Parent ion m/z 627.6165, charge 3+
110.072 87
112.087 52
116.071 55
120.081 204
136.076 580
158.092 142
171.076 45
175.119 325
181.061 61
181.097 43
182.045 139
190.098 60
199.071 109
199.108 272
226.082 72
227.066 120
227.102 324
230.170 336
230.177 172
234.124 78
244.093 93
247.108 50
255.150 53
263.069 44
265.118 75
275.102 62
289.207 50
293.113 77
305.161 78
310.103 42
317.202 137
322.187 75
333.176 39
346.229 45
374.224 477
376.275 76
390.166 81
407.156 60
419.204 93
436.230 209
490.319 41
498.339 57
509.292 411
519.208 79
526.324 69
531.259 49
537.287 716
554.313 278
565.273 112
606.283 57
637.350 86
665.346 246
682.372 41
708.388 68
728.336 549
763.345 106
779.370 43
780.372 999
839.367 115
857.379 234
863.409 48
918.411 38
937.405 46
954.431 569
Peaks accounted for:
y1 +R	175.119
y2 +F	322.187
y3 +N	436.230
y4 +E	565.273
y5 +Y	728.336
y6 +E	857.379
y7 +P	954.431
b1 +[+229.1629]-S	317.202
b2 +G	374.224
b3 +Y	537.287
b4 +Q	665.346
b5 +D	780.372
y1-NH3	158.092
y2-NH3	305.161
y3-NH3	419.204
y6-H2O	839.367
y7-NH3	937.405
b5-NH3	763.345
b6-CH4SO	863.409
a1	289.207
a2	346.229
a3	509.292
a4	637.350
p-CH4SO^3	606.283
internal-PE-CO	199.108
internal-PE	227.102
internal-QD	244.093
internal-DM[+15.9949]	263.069
internal-EY-CO	265.118
internal-EY-H2O	275.102
internal-EY	293.113
internal-PEY	390.166
internal-YQD	407.156
internal-PEYE	519.208
R-NH3 immonium	112.087
F immonium	120.081
Y immonium	136.076
intact tag	230.170
Proposed peptides:
- [+229.1629]-SGYQDM[+15.9949]PEYENFR (0.99)
Modified residues: a TMT 6/10/11-plex tag on the N-terminus and oxidation on M6
Molecular formula: C79[13C]4H118N19[15N]O28S
Calculated monoisotopic mass: 1879.8250 Da
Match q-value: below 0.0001
Protein: Protein transport protein Sec23A (SEC23A, Q15436)
Organism: Homo sapiens

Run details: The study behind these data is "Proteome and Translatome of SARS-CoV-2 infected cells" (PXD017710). organism=Homo sapiens. The sample: run type: fraction series; material: cells; fraction: 2. Peptides were generated by digestion with trypsin. Instrument: Q Exactive HF; fragmentation: HCD.